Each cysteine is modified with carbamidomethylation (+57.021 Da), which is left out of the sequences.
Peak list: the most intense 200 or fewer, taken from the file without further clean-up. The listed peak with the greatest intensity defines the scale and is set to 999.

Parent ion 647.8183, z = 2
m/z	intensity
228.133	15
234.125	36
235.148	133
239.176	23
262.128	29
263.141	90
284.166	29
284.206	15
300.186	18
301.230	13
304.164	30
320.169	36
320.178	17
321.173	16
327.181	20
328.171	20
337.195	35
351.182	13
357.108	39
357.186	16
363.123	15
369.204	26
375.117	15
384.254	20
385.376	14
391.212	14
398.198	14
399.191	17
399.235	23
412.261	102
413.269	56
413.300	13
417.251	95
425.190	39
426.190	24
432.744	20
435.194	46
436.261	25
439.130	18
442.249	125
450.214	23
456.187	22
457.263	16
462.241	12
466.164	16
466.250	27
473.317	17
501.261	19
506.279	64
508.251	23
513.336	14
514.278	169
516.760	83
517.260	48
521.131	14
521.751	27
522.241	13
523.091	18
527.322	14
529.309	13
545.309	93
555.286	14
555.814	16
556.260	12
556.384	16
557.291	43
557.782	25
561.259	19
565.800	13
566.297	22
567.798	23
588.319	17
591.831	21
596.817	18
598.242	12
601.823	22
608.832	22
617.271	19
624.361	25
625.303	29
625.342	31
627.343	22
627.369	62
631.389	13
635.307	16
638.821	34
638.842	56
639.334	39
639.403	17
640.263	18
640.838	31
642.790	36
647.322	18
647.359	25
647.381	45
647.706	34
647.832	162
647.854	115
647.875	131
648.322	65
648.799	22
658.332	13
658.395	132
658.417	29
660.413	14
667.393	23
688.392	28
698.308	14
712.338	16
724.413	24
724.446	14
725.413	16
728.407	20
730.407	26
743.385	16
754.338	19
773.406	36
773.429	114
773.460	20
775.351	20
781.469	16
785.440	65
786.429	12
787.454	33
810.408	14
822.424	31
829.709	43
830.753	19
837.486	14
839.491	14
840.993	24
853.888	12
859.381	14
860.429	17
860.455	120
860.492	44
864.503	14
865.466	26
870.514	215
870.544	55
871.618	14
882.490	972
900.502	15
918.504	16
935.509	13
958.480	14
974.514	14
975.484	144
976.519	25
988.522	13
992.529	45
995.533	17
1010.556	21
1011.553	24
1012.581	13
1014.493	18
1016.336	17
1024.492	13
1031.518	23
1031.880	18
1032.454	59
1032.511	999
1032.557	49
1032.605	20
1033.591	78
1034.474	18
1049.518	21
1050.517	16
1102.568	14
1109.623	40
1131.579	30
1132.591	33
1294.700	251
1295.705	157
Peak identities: 235.148 [a2], 263.141 [b2], 304.164 [y2], 320.169 [b3], 321.173 [b3 isotope], 375.117 [int. GN[+0.9840]SD], 399.235 [y3-H2O], 417.251 [y3], 435.194 [b4], 508.251 [y9-NH3++], 516.760 [y9++], 517.260 [y9++ isotope], 545.309 [y4], 557.291 [y10-H2O++], 557.782 [y10-NH3++], 566.297 [y10++], 638.821 [precursor-H2O++], 658.395 [y5], 773.429 [y6], 860.455 [y7], 975.484 [y8], 1014.493 [y9-H2O], 1032.511 [y9], 1131.579 [y10], 1132.591 [y10 isotope]
Candidate peptides:
* YVGN[+0.9840]SDLQLER (confident)
Theoretical neutral mass: 1293.6201 Da
Error: +1.5 ppm
Intensity explained: 30%
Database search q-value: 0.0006
Neutral mass: 1293.622 Da

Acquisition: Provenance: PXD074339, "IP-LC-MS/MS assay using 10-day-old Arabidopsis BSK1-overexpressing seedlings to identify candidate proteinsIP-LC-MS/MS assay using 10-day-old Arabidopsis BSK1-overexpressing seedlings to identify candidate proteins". Sample origin: Arabidopsis thaliana. Proteins were digested with trypsin. Peptides were fragmented with CID and the spectra were recorded on timsTOF Pro.